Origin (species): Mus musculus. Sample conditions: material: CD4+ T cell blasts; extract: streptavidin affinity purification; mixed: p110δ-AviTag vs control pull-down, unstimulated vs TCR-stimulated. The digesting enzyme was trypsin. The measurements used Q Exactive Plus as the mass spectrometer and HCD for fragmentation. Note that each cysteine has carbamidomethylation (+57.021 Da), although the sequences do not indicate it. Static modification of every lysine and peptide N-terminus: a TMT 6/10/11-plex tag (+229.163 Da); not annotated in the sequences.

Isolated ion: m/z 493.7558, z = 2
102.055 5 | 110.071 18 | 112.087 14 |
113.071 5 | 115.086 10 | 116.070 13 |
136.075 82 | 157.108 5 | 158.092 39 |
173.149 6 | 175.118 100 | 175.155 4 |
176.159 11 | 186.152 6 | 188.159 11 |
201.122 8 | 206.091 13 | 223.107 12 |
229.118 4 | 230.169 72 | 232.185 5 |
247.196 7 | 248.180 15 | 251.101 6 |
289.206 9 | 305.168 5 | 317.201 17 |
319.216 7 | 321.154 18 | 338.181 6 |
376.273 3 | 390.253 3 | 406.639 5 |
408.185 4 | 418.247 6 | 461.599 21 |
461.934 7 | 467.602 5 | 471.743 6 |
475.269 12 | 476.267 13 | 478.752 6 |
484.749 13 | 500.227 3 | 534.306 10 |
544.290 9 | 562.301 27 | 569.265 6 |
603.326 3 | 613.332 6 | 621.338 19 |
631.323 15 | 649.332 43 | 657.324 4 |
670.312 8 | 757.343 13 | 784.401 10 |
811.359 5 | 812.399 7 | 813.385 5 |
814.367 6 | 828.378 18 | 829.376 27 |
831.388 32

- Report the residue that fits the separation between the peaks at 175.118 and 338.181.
  The residue mass of tyrosine (Y) is 163.063, which matches the gap of 163.063.

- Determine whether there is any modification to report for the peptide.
  No, nothing to report.

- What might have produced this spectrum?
  STGSSYR (99%)

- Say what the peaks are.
  y1 (175.118), y2 (338.181), y5 (569.265), y6 (670.312), b1 (317.201), b2 (418.247), b3 (475.269), b4 (562.301), b5 (649.332), b6 (812.399), y1-H2O (157.108), y1-NH3 (158.092), y2-NH3 (321.154), y3-NH3 (408.185), b4-H2O (544.290), b5-H2O (631.323), a1 (289.206), a2 (390.253), a4 (534.306), a5 (621.338), a6 (784.401), precursor-H2O^2 (484.749), internal SY-CO (223.107), internal SY (251.101), imm(R-NH3) (112.087), imm(Y) (136.075), intact tag (230.169)

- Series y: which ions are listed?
  y1, y2, y5 and y6.